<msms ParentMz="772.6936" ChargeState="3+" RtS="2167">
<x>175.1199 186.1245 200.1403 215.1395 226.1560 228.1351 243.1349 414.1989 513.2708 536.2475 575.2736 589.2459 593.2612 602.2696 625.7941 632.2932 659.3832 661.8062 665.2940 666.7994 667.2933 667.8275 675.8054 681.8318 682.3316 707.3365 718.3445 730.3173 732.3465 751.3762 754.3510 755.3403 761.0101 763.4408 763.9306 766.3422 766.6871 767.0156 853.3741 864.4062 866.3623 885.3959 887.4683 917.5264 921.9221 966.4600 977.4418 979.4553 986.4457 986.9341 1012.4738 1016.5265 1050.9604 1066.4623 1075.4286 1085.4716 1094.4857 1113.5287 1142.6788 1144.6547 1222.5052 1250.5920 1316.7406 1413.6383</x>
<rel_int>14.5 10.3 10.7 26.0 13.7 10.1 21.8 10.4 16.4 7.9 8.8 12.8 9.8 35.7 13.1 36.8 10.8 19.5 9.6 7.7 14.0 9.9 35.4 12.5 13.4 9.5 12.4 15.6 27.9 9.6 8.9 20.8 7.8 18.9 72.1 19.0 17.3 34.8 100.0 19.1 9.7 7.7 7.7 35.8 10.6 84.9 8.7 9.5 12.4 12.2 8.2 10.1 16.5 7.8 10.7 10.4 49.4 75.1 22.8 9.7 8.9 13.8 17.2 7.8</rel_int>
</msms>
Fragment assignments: y1 +R (175.1199) | y4 +EMT (536.2475) | y5 +E (665.2940) | y6 +T (766.3422) | y7 +S (853.3741) | y8 +I (966.4600) | y9 +F (1113.5287) | y10 +H (1250.5920) | y10++ (625.7941) | y11 +Y (1413.6383) | y11++ (707.3365) | y14++ +GKE (864.4062) | y15++ +D (921.9221) | y16++ +E (986.4457) | y17++ +E (1050.9604) | y18++ +S (1094.4857) | b5 (589.2459) | b9 (1066.4623) | b10++ +H (602.2696) | b11++ +F (675.8054) | b12++ +I (732.3465) | y16-H2O++ (977.4418) | y18-H2O++ (1085.4716) | b8-H2O (885.3959) | b10-H2O++ (593.2612) | b11-H2O++ (666.7994) | b11-NH3++ (667.2933) | precursor-H2O+++ (766.6871) | precursor-NH3+++ (767.0156) | internal GK (186.1245)
Top candidate: KSEEDGKEYHFISTEEMTR
P(correct): 99%
Mods: none
Precursor error: +9.2 ppm
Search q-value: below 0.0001
Source protein: 55 kDa erythrocyte membrane protein (MPP1, Q00013)
Location: 323-341
Taxon: Homo sapiens

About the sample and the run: The sample was sourced from Homo sapiens. Sample conditions: strain: HEK293T; material: cells; genotype: overexpression of Flag-tagged human RIPK1; treatment: anti-Flag pull-down of Flag-RIPK1; extract: anti-Flag immunoprecipitate, in-gel tryptic digest. Proteins were subjected to digestion with trypsin. The instrument in this experiment was Orbitrap Fusion; ions were fragmented by HCD.